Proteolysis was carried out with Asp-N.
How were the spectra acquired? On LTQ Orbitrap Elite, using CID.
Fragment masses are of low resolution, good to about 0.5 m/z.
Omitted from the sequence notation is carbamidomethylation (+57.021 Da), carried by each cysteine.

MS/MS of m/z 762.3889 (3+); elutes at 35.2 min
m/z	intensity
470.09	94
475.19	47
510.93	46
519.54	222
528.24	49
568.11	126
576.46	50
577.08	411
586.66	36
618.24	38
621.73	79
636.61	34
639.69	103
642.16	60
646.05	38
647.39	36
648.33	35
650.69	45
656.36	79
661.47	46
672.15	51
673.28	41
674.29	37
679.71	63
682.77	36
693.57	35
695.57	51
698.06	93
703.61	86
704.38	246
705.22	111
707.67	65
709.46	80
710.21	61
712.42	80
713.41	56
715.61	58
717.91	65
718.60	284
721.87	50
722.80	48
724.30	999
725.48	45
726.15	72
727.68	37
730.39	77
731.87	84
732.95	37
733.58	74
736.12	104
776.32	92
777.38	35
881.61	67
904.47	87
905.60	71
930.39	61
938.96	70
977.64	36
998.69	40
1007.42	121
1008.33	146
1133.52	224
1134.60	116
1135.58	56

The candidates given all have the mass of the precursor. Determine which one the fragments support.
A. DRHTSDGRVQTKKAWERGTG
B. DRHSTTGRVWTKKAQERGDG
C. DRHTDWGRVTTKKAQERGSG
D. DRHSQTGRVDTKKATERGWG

D
b and y ions matched in the spectrum: 9 for A, 7 for B, 5 for C and 13 for D.

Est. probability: 99%
Peaks accounted for: 724.30 y19^3, 577.08 b10^2, 1133.52 y10, 519.54 b9^2, 1007.42 y18^2, 1134.60 y10+i, 470.09 b8^2, 776.32 y7, 904.47 y8, 938.96 y17^2, 475.19 y4, 777.38 y7+i